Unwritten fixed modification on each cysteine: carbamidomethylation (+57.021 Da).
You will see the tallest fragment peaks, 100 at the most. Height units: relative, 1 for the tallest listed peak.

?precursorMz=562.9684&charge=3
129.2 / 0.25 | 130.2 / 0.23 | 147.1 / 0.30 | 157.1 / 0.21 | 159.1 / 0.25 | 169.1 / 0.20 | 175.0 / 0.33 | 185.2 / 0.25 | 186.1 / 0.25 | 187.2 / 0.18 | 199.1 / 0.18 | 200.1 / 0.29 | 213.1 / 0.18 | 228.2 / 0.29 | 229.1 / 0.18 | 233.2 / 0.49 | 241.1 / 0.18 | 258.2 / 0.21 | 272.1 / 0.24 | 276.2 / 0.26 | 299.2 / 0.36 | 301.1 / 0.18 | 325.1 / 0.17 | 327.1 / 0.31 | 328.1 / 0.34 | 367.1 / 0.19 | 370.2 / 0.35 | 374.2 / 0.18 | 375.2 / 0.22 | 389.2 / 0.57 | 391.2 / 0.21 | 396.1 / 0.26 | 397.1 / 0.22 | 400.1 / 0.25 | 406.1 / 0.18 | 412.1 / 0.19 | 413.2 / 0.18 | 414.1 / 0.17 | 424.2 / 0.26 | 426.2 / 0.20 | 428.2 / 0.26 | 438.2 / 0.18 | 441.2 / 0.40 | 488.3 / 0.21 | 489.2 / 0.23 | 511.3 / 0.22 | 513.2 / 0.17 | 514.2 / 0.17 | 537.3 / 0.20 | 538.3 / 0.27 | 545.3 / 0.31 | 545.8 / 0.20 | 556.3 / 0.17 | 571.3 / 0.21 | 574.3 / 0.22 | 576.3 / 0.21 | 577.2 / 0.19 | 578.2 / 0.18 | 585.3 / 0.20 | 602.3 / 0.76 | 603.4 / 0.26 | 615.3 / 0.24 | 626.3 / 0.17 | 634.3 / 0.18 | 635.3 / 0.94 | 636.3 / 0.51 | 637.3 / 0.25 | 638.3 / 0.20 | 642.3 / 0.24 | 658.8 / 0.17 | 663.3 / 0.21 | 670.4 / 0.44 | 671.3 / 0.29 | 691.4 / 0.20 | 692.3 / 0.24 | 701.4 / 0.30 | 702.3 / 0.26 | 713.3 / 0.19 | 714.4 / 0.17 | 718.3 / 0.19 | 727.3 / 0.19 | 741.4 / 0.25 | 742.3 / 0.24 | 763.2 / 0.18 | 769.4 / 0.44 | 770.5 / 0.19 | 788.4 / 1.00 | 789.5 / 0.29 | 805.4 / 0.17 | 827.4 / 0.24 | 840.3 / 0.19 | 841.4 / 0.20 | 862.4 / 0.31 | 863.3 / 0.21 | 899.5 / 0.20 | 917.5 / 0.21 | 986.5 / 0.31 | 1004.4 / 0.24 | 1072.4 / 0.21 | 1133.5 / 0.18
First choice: AALNAIESESVNVLEK - 99%
Elemental formula: C72H123N19O27; Monoisotopic mass: 1685.8836 Da; Explained intensity: 25%; Bonds covered: 12 of 15; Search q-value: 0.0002; Organism: Trichodesmium erythraeum; Order not shown by the fragments: A1-N4
Ions assigned:
| m/z | ion |
|---|---|
| 788.4 | y7 |
| 602.3 | y5 |
| 389.2 | y3 |
| 441.2 | b5 |
| 370.2 | b4 |
| 986.5 | b10 |
| 701.4 | y6 |
| 147.1 | y1 |
| 789.5 | y7 13C |
| 228.2 | a3 |
| 603.4 | y5 13C |
| 276.2 | y2 |
| 1004.4 | y9 |
| 488.3 | y4 |
| 917.5 | y8 |
| 585.3 | y5-NH3 |
| 537.3 | b6-NH3 |
| 899.5 | b9 or y8-H2O |
| 1133.5 | y10 |

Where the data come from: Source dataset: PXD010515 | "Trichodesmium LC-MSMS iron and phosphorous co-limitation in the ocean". The sample material stems from Trichodesmium erythraeum IMS101. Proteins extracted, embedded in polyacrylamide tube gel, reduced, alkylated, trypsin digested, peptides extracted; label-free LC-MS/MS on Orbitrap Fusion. Experimental condition: strain: IMS101. Digested with trypsin. Run on Orbitrap Fusion. Low-resolution MS/MS; allow 0.5 m/z on fragment masses.